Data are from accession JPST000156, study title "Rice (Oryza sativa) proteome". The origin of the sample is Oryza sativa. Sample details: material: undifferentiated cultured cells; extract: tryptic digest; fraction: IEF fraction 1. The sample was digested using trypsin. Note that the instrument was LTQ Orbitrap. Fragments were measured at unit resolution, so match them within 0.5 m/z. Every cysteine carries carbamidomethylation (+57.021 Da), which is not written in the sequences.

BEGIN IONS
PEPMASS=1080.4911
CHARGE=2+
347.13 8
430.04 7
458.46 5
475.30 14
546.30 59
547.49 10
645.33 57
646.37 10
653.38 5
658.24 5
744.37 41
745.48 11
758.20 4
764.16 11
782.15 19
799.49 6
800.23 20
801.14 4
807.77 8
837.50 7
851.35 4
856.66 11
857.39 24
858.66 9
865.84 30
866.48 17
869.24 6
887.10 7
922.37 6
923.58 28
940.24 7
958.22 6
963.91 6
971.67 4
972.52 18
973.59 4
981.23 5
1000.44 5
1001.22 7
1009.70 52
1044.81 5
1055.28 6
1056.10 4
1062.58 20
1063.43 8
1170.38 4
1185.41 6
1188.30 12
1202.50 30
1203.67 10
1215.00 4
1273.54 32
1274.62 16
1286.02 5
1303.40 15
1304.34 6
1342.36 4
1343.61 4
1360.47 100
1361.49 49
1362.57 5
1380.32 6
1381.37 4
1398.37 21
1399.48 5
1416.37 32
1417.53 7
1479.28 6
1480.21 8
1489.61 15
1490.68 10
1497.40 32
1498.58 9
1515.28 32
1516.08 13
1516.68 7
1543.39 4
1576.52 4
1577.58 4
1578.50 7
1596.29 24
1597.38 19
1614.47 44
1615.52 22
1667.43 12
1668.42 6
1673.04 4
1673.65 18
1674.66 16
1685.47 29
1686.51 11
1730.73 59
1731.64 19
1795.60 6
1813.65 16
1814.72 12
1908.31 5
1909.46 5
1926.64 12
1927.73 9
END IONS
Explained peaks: y3 +ISK at 347.13 | y4 +Q at 475.30 | y5 +A at 546.30 | y6 +V at 645.33 | y7 +V at 744.37 | y8 +I at 857.39 | y9 +D at 972.52 | y11 +DD at 1202.50 | y12 +A at 1273.54 | y13 +S at 1360.47 | y14 +E at 1489.61 | y15 +S at 1576.52 | y16 +P at 1673.65 | y16²⁺ at 837.50 | y17 +G at 1730.73 | y17²⁺ at 865.84 | y18²⁺ +D at 923.58 | y20²⁺ +GD at 1009.70 | y21²⁺ +A at 1044.81 | b5 at 430.04 | b9 at 800.23 | b10 +S at 887.10 | b11 +A at 958.22 | b13 +DD at 1188.30 | b14 +D at 1303.40 | b15 +I at 1416.37 | b17 +VV at 1614.47 | b18 +A at 1685.47 | b19 +Q at 1813.65 | b20 +I at 1926.64 | y11-NH3 at 1185.41 | y13-NH3 at 1343.61 | b9-H2O at 782.15 | b10-H2O at 869.24 | b11-H2O at 940.24 | b12-H2O at 1055.28 | b13-H2O at 1170.38 | b15-H2O at 1398.37 | b16-H2O at 1497.40 | b19-H2O at 1795.60 | y5+i at 547.49 | y6+i at 646.37 | y7+i at 745.48 | b9+i at 801.14 | y9+i at 973.59 | b12-H2O+i at 1056.10 | y11+i at 1203.67 | y12+i at 1274.62 | b14+i at 1304.34 | y13+i at 1361.49 | b15-H2O+i at 1399.48 | b15+i at 1417.53 | y14+i at 1490.68 | b16-H2O+i at 1498.58 | y15+i at 1577.58 | b17+i at 1615.52 | y16+i at 1674.66 | b18+i at 1686.51 | y17+i at 1731.64 | b19+i at 1814.72 | b20+i at 1927.73
Putative peptide: AAGDDGPSESADDDIVVAQISK
Chance of being right: 99%
Modifications: none | Chemical formula: C88H142N24O39 | Calculated mass: 2158.9866 Da | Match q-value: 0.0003 | Measured neutral mass: 2158.968 Da